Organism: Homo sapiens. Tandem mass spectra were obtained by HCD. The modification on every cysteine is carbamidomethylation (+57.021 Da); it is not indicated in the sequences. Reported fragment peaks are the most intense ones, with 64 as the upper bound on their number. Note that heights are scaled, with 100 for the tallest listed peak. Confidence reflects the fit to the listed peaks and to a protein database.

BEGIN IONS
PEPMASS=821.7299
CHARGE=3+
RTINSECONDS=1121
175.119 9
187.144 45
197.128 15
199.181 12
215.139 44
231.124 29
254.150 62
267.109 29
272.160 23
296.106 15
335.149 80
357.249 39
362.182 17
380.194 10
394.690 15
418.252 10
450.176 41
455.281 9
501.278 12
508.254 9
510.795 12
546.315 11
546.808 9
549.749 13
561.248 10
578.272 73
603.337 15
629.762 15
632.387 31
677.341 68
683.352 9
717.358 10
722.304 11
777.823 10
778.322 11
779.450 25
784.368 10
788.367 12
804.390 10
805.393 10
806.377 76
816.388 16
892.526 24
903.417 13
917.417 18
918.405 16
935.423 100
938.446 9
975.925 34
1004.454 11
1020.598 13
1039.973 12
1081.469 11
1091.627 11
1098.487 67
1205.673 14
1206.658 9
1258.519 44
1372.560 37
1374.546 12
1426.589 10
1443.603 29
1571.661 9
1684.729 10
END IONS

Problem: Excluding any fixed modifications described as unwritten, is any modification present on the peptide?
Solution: No modification to report.

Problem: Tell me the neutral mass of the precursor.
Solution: Multiplying (m/z − 1.00728) by 3 gives a neutral mass of 2462.168 Da.

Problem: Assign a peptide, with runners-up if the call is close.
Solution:
  LTGIKHELQANCYEEVKDRC [0.99]

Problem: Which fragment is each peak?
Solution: y(2) at 335.149, y(3) at 450.176, y(4) at 578.272, y(5) at 677.341, y(6) at 806.377, y(7) at 935.423, y(8) at 1098.487, y(8)++ at 549.749, y(9) at 1258.519, y(9)++ at 629.762, y(10) at 1372.560, y(11) at 1443.603, y(11)++ at 722.304, y(12) at 1571.661, y(13) at 1684.729, y(15)++ at 975.925, y(16)++ at 1039.973, b(2) at 215.139, b(3) at 272.160, b(7) at 779.450, b(8) at 892.526, b(9)++ at 510.795, b(10) at 1091.627, b(10)++ at 546.315, b(11) at 1205.673, b(11)++ at 603.337, b(12)++ at 683.352, y(4)-NH3 at 561.248, y(6)-H2O at 788.367, y(6)-H2O++ at 394.690, y(7)-H2O at 917.417, y(7)-NH3 at 918.405, y(8)-NH3 at 1081.469, y(11)-NH3 at 1426.589, y(12)-NH3++ at 777.823, b(2)-H2O at 197.128, b(3)-H2O at 254.150, b(6)-H2O at 632.387, a(2) at 187.144, HE internal at 267.109, HEL-H2O internal at 362.182, HEL internal at 380.194, HELQ internal at 508.254, y(12)-NH3++ isotope at 778.322

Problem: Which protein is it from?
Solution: Cofilin-1 (CFL1, P23528), residues 128 to 147.

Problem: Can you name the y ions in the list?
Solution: y2, y3, y4, y5, y6, y7, y8, y9, y10, y11, y12, y13, y15 and y16.

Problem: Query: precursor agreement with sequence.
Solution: We calculate m/z 821.7300, so the error is -0.1 ppm.

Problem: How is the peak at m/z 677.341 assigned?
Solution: That peak, m/z 677.341, is y(5): the last 5 residues (VKDRC), charge 1+.